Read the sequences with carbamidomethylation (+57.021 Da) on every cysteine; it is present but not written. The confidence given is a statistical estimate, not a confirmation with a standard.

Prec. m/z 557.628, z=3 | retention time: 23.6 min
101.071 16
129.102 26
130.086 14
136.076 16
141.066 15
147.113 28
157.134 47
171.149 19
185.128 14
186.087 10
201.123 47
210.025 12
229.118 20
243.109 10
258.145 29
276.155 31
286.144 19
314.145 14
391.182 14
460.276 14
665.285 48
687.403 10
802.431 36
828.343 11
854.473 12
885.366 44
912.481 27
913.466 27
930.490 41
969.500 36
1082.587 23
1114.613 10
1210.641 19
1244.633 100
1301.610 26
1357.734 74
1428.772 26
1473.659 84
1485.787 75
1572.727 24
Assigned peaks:
  147.113 y1
  276.155 y2
  391.182 y3
  1357.734 y12
  1428.772 y13
  1485.787 y14
  186.087 b3
  243.109 b4
  314.145 b5
  129.102 y1-18
  130.086 y1-17
  258.145 y2-18
ID: GGAGALGADRIEVIDEK, 0.90
PTMs: none
Calculated monoisotopic mass: 1669.8635 Da
Explained intensity: 30%
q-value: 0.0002
From protein: Uncharacterized protein (ACA1_142840, L8HBI7)
Location: 163-179
Precursor neutral mass: 1669.862 Da
Likely interfering peptide: ALQDNLAEIK (2+), giving b2 185.128, y4 460.276, y6 687.403, y7 802.431, y8 930.490

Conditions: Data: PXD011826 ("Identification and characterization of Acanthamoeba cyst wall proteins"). Sample from Acanthamoeba castellanii str. Neff. Proteomic identification of cyst wall proteins of Acanthamoeba castellanii from purified mature cyst walls. Biological replicates were digested in solution or in gel with trypsin or chymotrypsin and analysed by LC-MS/MS to identify lectin families. For digestion, trypsin was used.